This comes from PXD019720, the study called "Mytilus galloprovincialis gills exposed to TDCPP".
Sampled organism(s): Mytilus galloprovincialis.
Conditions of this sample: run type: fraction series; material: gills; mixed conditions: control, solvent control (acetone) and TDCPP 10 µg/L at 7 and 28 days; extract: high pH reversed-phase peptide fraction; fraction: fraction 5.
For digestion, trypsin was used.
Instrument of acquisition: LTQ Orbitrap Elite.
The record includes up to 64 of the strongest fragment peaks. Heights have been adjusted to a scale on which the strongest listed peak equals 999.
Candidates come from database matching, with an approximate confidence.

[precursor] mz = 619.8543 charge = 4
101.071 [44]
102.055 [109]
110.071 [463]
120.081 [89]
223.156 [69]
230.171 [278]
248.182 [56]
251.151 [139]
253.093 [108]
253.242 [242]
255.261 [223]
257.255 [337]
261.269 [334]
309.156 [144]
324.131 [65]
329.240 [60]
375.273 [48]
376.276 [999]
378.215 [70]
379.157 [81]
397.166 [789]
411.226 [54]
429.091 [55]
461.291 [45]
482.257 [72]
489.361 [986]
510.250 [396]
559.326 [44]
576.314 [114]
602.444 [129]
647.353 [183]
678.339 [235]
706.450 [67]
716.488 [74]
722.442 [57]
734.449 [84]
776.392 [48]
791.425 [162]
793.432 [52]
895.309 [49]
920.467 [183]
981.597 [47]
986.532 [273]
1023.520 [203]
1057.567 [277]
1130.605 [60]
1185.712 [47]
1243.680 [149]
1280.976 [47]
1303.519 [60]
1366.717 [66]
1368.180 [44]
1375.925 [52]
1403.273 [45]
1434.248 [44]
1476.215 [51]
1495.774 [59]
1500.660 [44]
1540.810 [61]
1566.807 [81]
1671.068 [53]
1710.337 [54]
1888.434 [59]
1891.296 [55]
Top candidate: C[+57.0215]VHLPALEPLLHDAPPNILK[+229.1629]
ID confidence: near certain
Chemical formula: C111[13C]4H187N28[15N]O29S | Calculated monoisotopic mass: 2475.3875 Da | Share of listed intensity explained: 64% | Cleavages seen: 13 of 19 | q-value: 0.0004 | Source protein: Sperm-associated antigen 6 (MGAL_10B072896, A0A8B6GL71) | Location: 411-430 | Organism: Mytilus galloprovincialis | Stretches of unproven order: C1-H3, P5-A6, P9-L10, H12-D13
Fragment assignments:
101.071 [44] <n/a>
102.055 [109] <immonium E>
110.071 [463] <immonium H>
120.081 [89] <n/a>
223.156 [69] <int HL-CO>
230.171 [278] <whole tag>
248.182 [56] <n/a>
251.151 [139] <int HL>
253.093 [108] <int HD>
253.242 [242] <n/a>
255.261 [223] <n/a>
257.255 [337] <n/a>
261.269 [334] <n/a>
309.156 [144] <int PPN>
324.131 [65] <int HDA>
329.240 [60] <n/a>
375.273 [48] <n/a>
376.276 [999] <y1>
378.215 [70] <n/a>
379.157 [81] <b3-H2O>
397.166 [789] <b3>
411.226 [54] <int PALE>
429.091 [55] <n/a>
461.291 [45] <int PLLH>
482.257 [72] <a4>
489.361 [986] <y2>
510.250 [396] <b4>
559.326 [44] <n/a>
576.314 [114] <int PLLHD>
602.444 [129] <y3>
647.353 [183] <int PLLHDA>
678.339 [235] <b6>
706.450 [67] <n/a>
716.488 [74] <y4>
722.442 [57] <n/a>
734.449 [84] <n/a>
776.392 [48] <n/a>
791.425 [162] <b7>
793.432 [52] <n/a>
895.309 [49] <n/a>
920.467 [183] <b8>
981.597 [47] <n/a>
986.532 [273] <n/a>
1023.520 [203] <n/a>
1057.567 [277] <n/a>
1130.605 [60] <b10>
1185.712 [47] <n/a>
1243.680 [149] <b11>
1280.976 [47] <n/a>
1303.519 [60] <n/a>
1366.717 [66] <n/a>
1368.180 [44] <n/a>
1375.925 [52] <n/a>
1403.273 [45] <n/a>
1434.248 [44] <n/a>
1476.215 [51] <n/a>
1495.774 [59] <b13>
1500.660 [44] <n/a>
1540.810 [61] <n/a>
1566.807 [81] <b14>
1671.068 [53] <n/a>
1710.337 [54] <n/a>
1888.434 [59] <n/a>
1891.296 [55] <n/a>